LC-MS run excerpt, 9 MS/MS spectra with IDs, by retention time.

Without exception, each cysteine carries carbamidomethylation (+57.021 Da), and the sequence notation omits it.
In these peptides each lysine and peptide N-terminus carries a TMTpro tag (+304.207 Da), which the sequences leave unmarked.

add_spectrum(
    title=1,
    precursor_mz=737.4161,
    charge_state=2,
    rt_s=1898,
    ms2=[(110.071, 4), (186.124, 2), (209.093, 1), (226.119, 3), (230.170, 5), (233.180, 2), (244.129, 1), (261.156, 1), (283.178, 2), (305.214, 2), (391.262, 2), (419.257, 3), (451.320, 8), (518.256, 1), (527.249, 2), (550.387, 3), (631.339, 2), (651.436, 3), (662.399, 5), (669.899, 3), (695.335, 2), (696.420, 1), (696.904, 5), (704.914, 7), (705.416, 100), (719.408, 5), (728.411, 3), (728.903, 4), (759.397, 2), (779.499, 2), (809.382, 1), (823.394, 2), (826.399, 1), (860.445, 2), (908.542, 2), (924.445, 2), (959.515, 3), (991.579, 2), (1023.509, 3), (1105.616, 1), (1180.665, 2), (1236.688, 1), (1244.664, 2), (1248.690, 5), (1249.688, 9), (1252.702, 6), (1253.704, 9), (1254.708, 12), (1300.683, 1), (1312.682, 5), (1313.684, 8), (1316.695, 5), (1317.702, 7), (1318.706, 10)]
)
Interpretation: NM[Oxidation]EQTVK
Confidence in the match: 90%
Lower-ranked matches: none found
Explained intensity: 53%
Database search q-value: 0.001
Order taken from the database: none
Matched peaks:
305.21 whole tag
391.26 a1
419.26 b1
451.32 y1
550.39 y2
631.34 b3-64
651.44 y3
695.34 b3
705.42 p-64(2+)
728.41 p-18(2+)
728.90 p-17(2+)
759.40 b4-64
779.50 y4
823.39 b4
860.45 b5-64
908.54 y5
924.45 b5
959.52 b6-64
991.58 y6-64
1023.51 b6

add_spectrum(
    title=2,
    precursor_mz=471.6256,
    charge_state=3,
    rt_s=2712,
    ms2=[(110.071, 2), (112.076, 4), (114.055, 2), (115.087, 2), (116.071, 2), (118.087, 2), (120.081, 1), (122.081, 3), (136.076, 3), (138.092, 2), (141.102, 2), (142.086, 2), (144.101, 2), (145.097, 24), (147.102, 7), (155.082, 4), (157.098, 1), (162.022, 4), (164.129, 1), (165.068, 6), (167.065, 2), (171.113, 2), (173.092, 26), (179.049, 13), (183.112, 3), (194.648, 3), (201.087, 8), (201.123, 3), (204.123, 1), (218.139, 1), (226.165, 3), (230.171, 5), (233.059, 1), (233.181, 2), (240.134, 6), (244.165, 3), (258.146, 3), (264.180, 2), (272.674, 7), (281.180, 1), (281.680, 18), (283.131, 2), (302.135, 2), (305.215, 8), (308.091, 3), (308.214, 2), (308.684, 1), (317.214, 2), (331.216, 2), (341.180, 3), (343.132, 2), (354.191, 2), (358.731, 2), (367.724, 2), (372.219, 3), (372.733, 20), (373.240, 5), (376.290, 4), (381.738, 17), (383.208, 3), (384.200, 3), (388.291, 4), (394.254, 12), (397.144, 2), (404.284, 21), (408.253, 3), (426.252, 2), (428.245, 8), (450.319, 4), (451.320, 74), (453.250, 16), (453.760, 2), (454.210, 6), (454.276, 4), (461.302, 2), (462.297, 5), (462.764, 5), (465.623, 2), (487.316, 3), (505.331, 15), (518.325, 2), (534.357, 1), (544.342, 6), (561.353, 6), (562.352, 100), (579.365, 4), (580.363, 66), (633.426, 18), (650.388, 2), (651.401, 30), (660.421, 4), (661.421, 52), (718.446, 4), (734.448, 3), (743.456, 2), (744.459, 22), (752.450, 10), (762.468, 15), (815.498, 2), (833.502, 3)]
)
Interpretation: VTGVTAEK
Confidence in the match: 99%
Lower-ranked matches: none found
Explained intensity: 68%
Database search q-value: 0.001
Order taken from the database: none
Matched peaks:
145.10 internal TA-28
155.08 internal TA-18
157.10 internal GV
173.09 internal TA
183.11 internal VT-18
201.09 internal AE
201.12 internal VT
226.17 y1(2+)
240.13 internal TGV-18
258.15 internal TGV
281.68 y2-18(2+)
302.14 internal TAE
305.22 whole tag
367.72 y4-18(2+)
376.29 a1
404.28 b1
451.32 y1
465.62 p-18(3+)
487.32 b2-18
505.33 b2
534.36 a3
544.34 b3-18
562.35 b3
580.36 y2
633.43 a4
651.40 y3
661.42 b4
734.45 y4-18
744.46 b5-18
752.45 y4
762.47 b5
815.50 b6-18
833.50 b6

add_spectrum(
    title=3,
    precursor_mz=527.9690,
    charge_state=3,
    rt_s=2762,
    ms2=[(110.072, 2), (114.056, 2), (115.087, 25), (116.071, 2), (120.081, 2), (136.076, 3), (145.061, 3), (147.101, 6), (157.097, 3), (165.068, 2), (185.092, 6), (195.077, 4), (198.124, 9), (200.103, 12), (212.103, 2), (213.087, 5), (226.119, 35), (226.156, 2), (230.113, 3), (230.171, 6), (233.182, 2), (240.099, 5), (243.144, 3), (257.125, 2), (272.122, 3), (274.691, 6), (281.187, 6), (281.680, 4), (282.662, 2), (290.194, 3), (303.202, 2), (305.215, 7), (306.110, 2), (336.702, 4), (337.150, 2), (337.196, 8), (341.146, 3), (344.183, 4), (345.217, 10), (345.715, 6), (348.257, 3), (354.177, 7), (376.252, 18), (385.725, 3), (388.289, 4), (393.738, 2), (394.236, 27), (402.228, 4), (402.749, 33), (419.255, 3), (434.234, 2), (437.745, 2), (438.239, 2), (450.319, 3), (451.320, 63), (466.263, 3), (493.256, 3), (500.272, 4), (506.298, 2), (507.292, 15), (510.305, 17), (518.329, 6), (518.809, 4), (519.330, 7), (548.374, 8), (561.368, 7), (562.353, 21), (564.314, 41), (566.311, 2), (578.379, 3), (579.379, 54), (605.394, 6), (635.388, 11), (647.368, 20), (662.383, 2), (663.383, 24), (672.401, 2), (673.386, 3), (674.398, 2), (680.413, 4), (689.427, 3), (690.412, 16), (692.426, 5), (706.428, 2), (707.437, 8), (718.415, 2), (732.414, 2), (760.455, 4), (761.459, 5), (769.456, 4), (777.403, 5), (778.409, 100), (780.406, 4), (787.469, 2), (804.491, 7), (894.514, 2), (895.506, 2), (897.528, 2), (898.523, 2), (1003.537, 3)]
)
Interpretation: AMGVDPQQK
Confidence in the match: 99%
Lower-ranked matches: none found
Explained intensity: 64%
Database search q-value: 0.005
Order taken from the database: none
Matched peaks:
157.10 internal GV
185.09 internal DP-28
198.12 internal PQ-28
213.09 internal DP
226.12 internal PQ
257.13 internal QQ
272.12 internal GVD
281.68 y2-17(2+)
290.19 y2(2+)
305.22 whole tag
341.15 internal DPQ
348.26 a1
354.18 internal PQQ
376.25 b1
394.24 y4-17(2+)
402.75 y4(2+)
451.32 y1
507.29 b2
561.37 y2-18
562.35 y2-17
564.31 b3
579.38 y2
635.39 a4
663.38 b4
689.43 y3-18
690.41 y3-17
707.44 y3
778.41 b5
787.47 y4-17
804.49 y4

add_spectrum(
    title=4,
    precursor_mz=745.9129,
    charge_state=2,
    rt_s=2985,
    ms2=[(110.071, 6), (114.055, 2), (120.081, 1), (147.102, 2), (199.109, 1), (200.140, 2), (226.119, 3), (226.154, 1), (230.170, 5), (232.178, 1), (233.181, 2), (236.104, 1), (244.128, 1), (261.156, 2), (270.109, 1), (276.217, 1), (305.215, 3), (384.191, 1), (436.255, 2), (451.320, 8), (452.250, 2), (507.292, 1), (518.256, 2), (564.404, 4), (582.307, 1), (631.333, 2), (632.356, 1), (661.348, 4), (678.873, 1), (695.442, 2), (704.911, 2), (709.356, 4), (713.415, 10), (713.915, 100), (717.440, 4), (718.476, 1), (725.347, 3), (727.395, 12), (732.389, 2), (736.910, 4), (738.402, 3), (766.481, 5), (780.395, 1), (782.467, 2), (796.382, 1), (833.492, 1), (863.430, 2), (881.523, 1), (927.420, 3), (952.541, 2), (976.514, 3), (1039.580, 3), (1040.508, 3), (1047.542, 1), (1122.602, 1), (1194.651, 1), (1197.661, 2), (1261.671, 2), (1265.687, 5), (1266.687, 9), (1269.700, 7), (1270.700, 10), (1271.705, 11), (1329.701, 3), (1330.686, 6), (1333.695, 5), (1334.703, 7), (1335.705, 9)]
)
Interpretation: M[Oxidation]SADAMLK
Confidence in the match: 90%
Lower-ranked matches: none found
Explained intensity: 48%
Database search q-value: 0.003
Order taken from the database: A3-D4
Matched peaks:
305.22 whole tag
451.32 y1
452.25 b1
564.40 y2
661.35 b4-64
695.44 y3
713.92 p-64(2+)
725.35 b4
732.39 b5-64
736.91 p-18(2+)
766.48 y4
796.38 b5
863.43 b6-64
927.42 b6
952.54 y6
976.51 b7-64
1039.58 y7
1040.51 b7

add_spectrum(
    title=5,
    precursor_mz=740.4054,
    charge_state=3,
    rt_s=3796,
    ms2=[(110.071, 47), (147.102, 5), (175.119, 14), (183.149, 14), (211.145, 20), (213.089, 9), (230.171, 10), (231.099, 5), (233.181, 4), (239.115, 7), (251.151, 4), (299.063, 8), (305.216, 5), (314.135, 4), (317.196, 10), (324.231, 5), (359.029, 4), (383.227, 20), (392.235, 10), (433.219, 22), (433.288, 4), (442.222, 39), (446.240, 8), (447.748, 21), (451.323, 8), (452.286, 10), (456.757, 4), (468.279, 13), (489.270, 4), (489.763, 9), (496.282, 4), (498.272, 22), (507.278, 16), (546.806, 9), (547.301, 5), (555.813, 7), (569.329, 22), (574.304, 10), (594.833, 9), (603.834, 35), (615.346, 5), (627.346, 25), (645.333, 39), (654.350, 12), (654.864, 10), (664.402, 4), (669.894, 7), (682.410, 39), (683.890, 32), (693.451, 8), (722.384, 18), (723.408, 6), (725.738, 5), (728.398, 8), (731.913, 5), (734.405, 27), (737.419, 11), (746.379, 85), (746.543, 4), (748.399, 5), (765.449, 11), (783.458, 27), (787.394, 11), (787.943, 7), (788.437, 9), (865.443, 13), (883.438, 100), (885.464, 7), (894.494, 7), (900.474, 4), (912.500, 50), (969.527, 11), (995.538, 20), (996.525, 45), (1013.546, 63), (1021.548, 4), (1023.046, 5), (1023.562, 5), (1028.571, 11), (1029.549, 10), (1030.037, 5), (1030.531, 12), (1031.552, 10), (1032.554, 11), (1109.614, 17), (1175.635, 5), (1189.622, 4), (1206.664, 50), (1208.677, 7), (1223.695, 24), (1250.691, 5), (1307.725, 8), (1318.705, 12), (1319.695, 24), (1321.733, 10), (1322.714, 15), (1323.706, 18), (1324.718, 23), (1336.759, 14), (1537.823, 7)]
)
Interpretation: YTLTETPLLHTAQEAAR
Confidence in the match: 99%
Lower-ranked matches: none found
Explained intensity: 66%
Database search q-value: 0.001
Order taken from the database: none
Matched peaks:
110.07 imm(H)
175.12 y1
183.15 internal PL-28
211.15 internal PL
213.09 internal TE-18
231.10 internal TE
239.12 internal HT
251.15 internal LH
305.22 whole tag
317.20 y3
324.23 internal PLL
433.22 y8-18(2+)
442.22 y8(2+)
446.24 y4
468.28 b1
489.76 y9-18(2+)
546.81 y10-17(2+)
547.30 y10-17(2+) 13C
569.33 b2
574.30 y5
594.83 y11-18(2+)
603.83 y11(2+)
645.33 y6
654.35 y12(2+)
664.40 b3-18
682.41 b3
734.41 p-18(3+)
737.42 b10(2+)
746.38 y7
765.45 b4-18
783.46 b4
787.94 b11(2+)
788.44 b11(2+) 13C
865.44 y8-18
883.44 y8
894.49 b5-18
912.50 b5
995.54 b6-18
996.53 y9
1013.55 b6
1023.05 b16(2+)
1023.56 b16(2+) 13C
1109.61 y10
1189.62 y11-17
1206.66 y11
1223.70 b8
1307.73 y12
1336.76 b9
1537.82 y14

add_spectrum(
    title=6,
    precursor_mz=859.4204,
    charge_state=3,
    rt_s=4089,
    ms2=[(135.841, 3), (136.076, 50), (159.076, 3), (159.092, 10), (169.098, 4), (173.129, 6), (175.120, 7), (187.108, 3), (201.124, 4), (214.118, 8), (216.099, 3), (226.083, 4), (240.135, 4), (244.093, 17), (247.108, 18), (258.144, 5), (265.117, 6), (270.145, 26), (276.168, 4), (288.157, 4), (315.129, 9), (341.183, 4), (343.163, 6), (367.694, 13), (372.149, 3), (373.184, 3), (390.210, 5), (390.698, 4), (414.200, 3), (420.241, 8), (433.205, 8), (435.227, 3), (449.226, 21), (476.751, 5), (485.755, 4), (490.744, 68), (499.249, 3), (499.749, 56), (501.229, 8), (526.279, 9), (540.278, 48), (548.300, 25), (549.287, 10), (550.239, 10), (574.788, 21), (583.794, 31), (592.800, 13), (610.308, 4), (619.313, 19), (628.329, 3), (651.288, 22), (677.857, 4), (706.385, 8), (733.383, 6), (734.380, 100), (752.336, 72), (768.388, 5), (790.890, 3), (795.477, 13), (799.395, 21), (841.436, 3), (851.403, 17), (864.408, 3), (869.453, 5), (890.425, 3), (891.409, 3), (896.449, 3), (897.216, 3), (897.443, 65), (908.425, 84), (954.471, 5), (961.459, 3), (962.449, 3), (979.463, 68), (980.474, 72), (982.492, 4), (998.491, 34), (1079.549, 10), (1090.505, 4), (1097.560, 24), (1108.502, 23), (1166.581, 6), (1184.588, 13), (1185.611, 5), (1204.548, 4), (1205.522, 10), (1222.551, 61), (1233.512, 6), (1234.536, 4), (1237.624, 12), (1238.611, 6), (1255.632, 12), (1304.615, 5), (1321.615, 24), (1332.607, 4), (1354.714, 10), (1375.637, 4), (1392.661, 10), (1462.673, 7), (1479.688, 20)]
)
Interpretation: DAGWYTVSAVNEAGVTTCNTR
Confidence in the match: 99%
Lower-ranked matches: none found
Explained intensity: 70%
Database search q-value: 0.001
Order taken from the database: A2-G3
Matched peaks:
136.08 imm(Y)
159.08 internal SA
159.09 imm(W)
169.10 internal VS-18
173.13 internal TV-28
175.12 y1
187.11 internal VS
201.12 internal TV
214.12 internal VN
216.10 internal NT
226.08 internal NE-18
240.14 internal VSA-18
244.09 internal NE
247.11 internal YT-18
258.14 internal VSA
265.12 internal YT
270.15 internal TVS-18
276.17 y2
288.16 internal TVS
315.13 internal NEA
343.16 internal VNE
372.15 internal NEAG
373.18 y3-17
390.21 y3
414.20 internal AVNE
420.24 b1
548.30 b3
550.24 y4
651.29 y5
706.39 a4
734.38 b4
752.34 y6
851.40 y7
869.45 a5
897.44 b5
908.43 y8
961.46 y9-18
962.45 y9-18 13C
979.46 y9
980.47 b6-18
998.49 b6
1079.55 b7-18
1090.51 y10-18
1097.56 b7
1108.50 y10
1166.58 b8-18
1184.59 b8
1185.61 b8 13C
1204.55 y11-18
1205.52 y11-17
1222.55 y11
1237.62 b9-18
1238.61 b9-18 13C
1255.63 b9
1321.62 y12
1375.64 y13-17
1392.66 y13
1462.67 y14-17
1479.69 y14

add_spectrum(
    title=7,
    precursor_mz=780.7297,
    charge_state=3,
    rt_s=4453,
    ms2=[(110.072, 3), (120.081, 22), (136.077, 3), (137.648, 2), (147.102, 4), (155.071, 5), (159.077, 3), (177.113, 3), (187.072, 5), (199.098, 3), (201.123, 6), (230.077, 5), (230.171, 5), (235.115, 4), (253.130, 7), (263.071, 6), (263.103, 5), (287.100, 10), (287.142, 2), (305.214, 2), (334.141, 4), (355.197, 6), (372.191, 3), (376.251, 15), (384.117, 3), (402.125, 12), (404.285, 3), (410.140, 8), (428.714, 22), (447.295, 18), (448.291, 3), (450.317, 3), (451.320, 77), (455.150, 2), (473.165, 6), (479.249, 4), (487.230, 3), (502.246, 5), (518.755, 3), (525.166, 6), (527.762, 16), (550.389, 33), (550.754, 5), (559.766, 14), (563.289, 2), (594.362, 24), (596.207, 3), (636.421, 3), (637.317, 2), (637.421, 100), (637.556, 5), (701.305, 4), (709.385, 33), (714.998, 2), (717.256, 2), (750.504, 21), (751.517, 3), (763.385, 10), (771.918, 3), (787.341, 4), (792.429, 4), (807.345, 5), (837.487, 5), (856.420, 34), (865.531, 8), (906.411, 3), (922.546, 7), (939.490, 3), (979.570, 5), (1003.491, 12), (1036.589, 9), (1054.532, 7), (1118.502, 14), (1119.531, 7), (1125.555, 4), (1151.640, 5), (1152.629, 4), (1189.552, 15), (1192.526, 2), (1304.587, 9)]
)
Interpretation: AAFDM[Oxidation]FDADGGGDISVK
Confidence in the match: 99%
Lower-ranked matches: none found
Explained intensity: 71%
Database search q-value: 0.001
Order taken from the database: none
Matched peaks:
120.08 imm(F)
159.08 internal DA-28
187.07 internal DA
201.12 internal IS
230.08 internal DGG
263.07 internal DM[Oxidation]
263.10 internal FD
287.10 internal DGGG
305.21 whole tag
334.14 internal AFD
376.25 b1
410.14 internal FDM[Oxidation]
447.30 b2
448.29 b2 13C
451.32 y1
525.17 internal DM[Oxidation]FD
550.39 y2
594.36 b3
637.42 y3
709.39 b4
750.50 y4
751.52 y4 13C
792.43 b5-64
856.42 b5
865.53 y5
922.55 y6
939.49 b6-64
979.57 y7
1003.49 b6
1036.59 y8
1118.50 b7
1125.56 b8-64
1151.64 y9
1152.63 y9 13C
1189.55 b8
1304.59 b9

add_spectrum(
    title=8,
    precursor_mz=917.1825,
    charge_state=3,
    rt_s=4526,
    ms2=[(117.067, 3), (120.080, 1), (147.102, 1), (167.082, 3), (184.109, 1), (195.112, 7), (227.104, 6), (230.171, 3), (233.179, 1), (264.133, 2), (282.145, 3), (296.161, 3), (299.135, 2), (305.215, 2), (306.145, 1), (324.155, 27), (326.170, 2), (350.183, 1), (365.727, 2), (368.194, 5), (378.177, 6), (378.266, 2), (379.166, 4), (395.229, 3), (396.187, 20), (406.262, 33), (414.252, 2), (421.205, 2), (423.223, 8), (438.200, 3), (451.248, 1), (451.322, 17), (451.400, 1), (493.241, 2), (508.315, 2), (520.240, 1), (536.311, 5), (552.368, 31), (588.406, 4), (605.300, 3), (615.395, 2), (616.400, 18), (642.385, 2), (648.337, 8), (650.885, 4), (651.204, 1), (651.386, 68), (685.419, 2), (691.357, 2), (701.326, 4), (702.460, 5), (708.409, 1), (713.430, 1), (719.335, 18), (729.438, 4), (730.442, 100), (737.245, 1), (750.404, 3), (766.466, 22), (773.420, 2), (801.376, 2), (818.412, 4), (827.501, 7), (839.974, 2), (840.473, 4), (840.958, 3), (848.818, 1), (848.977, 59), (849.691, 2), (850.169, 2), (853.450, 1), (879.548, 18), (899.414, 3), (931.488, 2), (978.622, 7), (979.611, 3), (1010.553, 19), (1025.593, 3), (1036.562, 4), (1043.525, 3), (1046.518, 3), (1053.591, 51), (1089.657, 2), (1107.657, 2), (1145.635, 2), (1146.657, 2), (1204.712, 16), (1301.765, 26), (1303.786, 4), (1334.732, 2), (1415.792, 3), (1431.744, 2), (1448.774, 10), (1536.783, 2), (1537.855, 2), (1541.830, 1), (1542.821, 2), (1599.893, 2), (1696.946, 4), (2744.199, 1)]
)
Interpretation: TPLNPPEPPSNPPEVLDVTK
Confidence in the match: 99%
Lower-ranked matches: none found
Explained intensity: 82%
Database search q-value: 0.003
Order taken from the database: P2-L3, P6-E7, P9-S10, D17-V18
Matched peaks:
195.11 internal PP
227.10 internal PE
264.13 internal PPS-18
282.15 internal PPS
299.14 internal PSN
305.22 whole tag
306.15 internal PPE-18
324.16 internal PPE
326.17 internal PEV
378.27 a1
396.19 internal PPSN
406.26 b1
421.21 internal PPEP
423.22 internal PPEV
438.20 internal NPPE
451.32 y1
493.24 internal PPSNP
536.31 internal PPEVL
552.37 y2
588.41 a3
605.30 internal PPEPPS
616.40 b3
642.39 y9-18(2+)
648.34 internal PLNPPE
651.39 y9(2+)
708.41 y10(2+)
730.44 b4
766.47 y4
827.50 b5
839.97 y13-18(2+)
848.98 y13(2+)
879.55 y5
978.62 y6
979.61 y6 13C
1010.55 y16(2+)
1025.59 a7
1036.56 b7-17
1053.59 b7
1089.66 y7-18
1107.66 y7
1204.71 y8
1301.77 y9
1334.73 b10
1431.74 b11-17
1448.77 b11
1599.89 y12
1696.95 y13

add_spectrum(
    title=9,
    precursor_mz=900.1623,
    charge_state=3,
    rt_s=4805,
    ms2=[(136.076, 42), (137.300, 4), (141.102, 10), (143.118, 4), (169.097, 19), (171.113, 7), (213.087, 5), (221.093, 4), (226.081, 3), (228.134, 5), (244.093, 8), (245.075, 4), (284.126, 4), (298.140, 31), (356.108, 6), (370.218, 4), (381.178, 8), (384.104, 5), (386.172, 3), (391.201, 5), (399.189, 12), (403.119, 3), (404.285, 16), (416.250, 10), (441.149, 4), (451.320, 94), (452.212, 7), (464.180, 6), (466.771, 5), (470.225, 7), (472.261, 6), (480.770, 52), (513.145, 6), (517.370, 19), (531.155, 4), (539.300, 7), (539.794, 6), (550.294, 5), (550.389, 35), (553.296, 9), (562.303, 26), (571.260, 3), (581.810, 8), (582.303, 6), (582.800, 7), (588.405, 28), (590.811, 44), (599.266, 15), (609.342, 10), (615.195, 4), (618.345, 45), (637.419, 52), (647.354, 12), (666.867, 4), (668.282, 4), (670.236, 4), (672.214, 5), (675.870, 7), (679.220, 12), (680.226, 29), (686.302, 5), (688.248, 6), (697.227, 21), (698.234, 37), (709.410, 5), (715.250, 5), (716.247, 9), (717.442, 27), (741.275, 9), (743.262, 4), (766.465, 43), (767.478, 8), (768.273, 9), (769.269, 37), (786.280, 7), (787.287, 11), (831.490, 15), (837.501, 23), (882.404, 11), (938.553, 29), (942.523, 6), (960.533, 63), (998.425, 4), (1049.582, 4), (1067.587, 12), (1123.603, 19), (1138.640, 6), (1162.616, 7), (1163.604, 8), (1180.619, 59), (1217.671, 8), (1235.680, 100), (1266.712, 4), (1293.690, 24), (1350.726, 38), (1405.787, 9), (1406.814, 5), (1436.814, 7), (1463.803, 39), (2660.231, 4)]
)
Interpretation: VLAENEYGIGLPAETAESVK
Confidence in the match: 99%
Lower-ranked matches: none found
Explained intensity: 66%
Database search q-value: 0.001
Order taken from the database: none
Matched peaks:
136.08 imm(Y)
141.10 internal PA-28
143.12 internal GI-28
169.10 internal PA
171.11 internal GI
221.09 internal YG
226.08 internal EN-18
228.13 internal GIG
244.09 internal EN
298.14 internal PAE
391.20 internal YGIG
399.19 internal PAET
404.29 b1
451.32 y1
464.18 internal NEYG
470.23 internal PAETA
517.37 b2
550.39 y2
588.41 b3
599.27 internal PAETAE
609.34 y9-18(2+)
618.35 y9(2+)
637.42 y3
717.44 b4
766.47 y4
767.48 y4 13C
831.49 b5
837.50 y5
938.55 y6
942.52 b6-18
960.53 b6
1049.58 y7-18
1067.59 y7
1123.60 b7
1138.64 y8
1162.62 b8-18
1163.60 b8-18 13C
1180.62 b8
1217.67 y9-18
1235.68 y9
1293.69 b9
1350.73 b10
1405.79 y11
1406.81 y11 13C
1463.80 b11

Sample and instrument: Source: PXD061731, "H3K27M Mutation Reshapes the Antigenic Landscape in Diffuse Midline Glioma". Organism(s): Homo sapiens. The study asks how the H3K27M histone mutation shapes HLA class I peptide presentation in paediatric diffuse midline glioma. Patient-derived H3K27M-mutant cell lines and isogenic lines with the mutant allele knocked out were profiled by immunopeptidomics, basal and after IFN-gamma stimulation. This subset holds the untreated BT245 parental and knockout samples, each as two acetonitrile fraction pools. Cell pellets lysed in CHAPS buffer; HLA-I complexes immunoprecipitated with W6/32 on magnetic protein A beads; acid elution, C18 cleanup, stepwise acetonitrile fractions pooled into three pools; nanoLC C18 90-min gradient, Orbitrap Exploris 480 DDA, HCD. Recorded for this sample: strain: BT245; material: cells; genotype: H3K27M mutant (parental); health: diffuse midline glioma, H3K27-altered; treatment: untreated; medium: tumour stem medium; extract: HLA class I immunoprecipitation (W6/32). Proteolytic enzyme: trypsin. Spectra from Orbitrap Exploris 480, fragmentation method HCD.